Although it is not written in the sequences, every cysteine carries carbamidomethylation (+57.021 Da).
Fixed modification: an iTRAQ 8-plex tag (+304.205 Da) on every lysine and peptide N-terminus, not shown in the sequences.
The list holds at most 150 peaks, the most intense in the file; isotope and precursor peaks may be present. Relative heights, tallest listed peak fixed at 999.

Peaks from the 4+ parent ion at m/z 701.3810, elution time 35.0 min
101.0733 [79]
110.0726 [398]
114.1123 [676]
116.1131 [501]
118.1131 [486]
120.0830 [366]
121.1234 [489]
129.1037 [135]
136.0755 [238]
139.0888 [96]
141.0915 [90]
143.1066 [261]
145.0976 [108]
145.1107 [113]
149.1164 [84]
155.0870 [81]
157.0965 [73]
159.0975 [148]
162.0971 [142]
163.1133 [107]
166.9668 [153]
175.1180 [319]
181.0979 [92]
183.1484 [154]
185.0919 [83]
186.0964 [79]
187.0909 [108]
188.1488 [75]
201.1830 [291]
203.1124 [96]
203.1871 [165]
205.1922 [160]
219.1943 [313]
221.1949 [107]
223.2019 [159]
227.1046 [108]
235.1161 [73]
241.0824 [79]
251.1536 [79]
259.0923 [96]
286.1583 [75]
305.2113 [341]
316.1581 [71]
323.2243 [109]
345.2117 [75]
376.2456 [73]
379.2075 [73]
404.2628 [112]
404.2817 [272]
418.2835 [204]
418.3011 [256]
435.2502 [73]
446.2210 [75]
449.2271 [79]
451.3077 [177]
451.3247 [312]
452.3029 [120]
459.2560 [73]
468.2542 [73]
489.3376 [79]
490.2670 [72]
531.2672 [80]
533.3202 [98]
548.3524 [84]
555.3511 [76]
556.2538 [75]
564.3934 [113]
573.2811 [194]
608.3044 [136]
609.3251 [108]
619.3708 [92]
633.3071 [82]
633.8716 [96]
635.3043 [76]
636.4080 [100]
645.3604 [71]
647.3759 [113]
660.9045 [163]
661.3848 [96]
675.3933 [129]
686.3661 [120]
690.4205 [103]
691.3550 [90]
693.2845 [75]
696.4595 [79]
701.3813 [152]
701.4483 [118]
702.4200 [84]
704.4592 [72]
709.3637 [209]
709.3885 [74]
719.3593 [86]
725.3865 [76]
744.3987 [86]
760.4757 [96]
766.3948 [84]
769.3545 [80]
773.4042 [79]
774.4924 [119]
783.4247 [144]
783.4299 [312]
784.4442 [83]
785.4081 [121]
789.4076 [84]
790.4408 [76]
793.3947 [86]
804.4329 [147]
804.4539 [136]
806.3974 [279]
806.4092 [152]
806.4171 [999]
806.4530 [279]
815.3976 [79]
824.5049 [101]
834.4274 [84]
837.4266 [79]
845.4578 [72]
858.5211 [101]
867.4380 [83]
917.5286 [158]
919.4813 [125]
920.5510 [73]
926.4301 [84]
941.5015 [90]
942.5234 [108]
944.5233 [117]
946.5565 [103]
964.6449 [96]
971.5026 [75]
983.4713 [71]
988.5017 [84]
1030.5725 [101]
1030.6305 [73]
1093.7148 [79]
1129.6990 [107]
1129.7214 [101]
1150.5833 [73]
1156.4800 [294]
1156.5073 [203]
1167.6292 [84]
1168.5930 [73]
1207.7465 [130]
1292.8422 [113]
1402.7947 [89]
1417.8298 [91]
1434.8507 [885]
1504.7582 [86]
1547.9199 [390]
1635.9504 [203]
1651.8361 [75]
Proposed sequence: IQEEILVHIQQPEGTPLNHFR [99%]
Mods: only the fixed ones | Formula: C119[13C]7H200N35[15N]O36 | Theoretical neutral mass: 2801.5131 Da | Intensity explained: 23% | Protein: Enhancer of mRNA-decapping protein 4 (EDC4, A0ABI7W8D3) | Position in protein: 214-234 | Measured neutral mass: 2801.495 Da | Order not fixed by the main ion series: Q2-E3, L6-V7, P12-E13, G14-T15, N18-F20
Fragment matches: y1 175.1180; y4 573.2811; y5 686.3661; y6 783.4247; y8 941.5015; y14 2+ 837.4266; b1 418.3011; b3 675.3933; b4 804.4329; b5 917.5286; b7 1129.6990; b8 2+ 633.8716; b9 2+ 690.4205; b11 1635.9504; y4-NH3 556.2538; y6-NH3 766.3948; y7-NH3 867.4380; y10-NH3 1150.5833; p 4+ 701.3813; Imm-H 110.0726; cleaved tag 305.2113; reporter 114.1123; reporter 116.1131; reporter 118.1131

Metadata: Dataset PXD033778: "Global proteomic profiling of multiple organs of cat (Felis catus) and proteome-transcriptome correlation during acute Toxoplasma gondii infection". The sample analysed here came from Felis catus. Sample conditions: time: 7 days post-infection. Cleaved with trypsin. Instrument = TripleTOF 5600.